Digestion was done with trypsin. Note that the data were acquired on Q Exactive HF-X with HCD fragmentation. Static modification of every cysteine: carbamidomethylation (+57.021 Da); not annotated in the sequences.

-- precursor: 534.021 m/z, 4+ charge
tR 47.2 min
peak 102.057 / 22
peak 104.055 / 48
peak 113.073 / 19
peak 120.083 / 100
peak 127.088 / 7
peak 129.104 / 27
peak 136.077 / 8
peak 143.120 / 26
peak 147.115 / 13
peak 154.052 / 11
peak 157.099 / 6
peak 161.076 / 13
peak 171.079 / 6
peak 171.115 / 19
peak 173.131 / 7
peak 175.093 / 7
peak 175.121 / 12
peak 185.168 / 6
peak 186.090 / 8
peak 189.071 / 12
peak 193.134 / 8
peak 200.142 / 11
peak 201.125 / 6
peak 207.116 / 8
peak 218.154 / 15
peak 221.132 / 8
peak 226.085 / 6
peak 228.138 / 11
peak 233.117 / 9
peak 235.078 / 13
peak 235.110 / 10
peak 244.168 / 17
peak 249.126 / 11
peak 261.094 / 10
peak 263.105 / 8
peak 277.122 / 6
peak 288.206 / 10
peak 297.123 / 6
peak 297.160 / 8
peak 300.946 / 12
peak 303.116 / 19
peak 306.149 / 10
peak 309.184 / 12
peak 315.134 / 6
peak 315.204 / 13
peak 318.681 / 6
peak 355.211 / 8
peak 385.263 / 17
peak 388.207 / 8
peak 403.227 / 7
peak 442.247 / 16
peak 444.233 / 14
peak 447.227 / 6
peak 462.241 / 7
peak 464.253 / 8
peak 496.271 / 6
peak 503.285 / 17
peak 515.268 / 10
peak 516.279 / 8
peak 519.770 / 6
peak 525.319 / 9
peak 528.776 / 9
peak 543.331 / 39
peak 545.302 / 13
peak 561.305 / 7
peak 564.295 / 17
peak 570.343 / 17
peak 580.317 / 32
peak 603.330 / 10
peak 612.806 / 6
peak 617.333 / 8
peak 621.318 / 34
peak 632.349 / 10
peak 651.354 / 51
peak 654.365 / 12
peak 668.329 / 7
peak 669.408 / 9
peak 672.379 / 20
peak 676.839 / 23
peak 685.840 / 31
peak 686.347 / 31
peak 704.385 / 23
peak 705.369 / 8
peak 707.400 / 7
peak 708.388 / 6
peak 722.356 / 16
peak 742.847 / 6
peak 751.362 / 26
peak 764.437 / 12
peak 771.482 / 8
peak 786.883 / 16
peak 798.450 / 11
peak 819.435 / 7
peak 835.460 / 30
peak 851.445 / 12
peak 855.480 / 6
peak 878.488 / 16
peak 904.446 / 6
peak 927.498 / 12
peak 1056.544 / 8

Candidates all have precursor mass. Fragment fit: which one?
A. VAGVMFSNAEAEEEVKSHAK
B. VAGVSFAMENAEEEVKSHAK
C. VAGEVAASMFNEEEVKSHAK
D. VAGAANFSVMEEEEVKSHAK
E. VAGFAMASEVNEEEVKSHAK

The answer is B, VAGVSFAMENAEEEVKSHAK.

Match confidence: 0.99
Peak annotations: 102.06 = imm E, 104.06 = imm M, 120.08 = imm F, 129.10 = y1-H2O, 143.12 = a2, 147.12 = y1, 171.12 = b2, 200.14 = a3, 201.13 = y2-NH3, 218.15 = y2, 228.14 = b3, 297.12 = internal ENA-H2O, 306.15 = internal SFA, 315.13 = internal ENA, 315.20 = internal VKS, 355.21 = y3, 442.25 = y4, 464.25 = y8^2, 519.77 = y9-H2O^2, 528.78 = y9^2, 561.31 = b6, 564.30 = y10^2, 570.34 = y5, 612.81 = y11-NH3^2, 621.32 = y11^2, 632.35 = b7, 669.41 = y6, 676.84 = y12-H2O^2, 685.84 = y12^2, 686.35 = y12^2 isotope, 742.85 = y13-NH3^2, 751.36 = y13^2, 786.88 = y14^2, 798.45 = y7, 927.50 = y8, 1056.54 = y9
Likely interfering peptide: GMNLAYELR (2+, m/z 533.78): 175.12 = y1, 189.07 = b2, 288.21 = y2, 303.12 = b3, 580.32 = y4, 651.35 = y5, 764.44 = y6, 878.49 = y7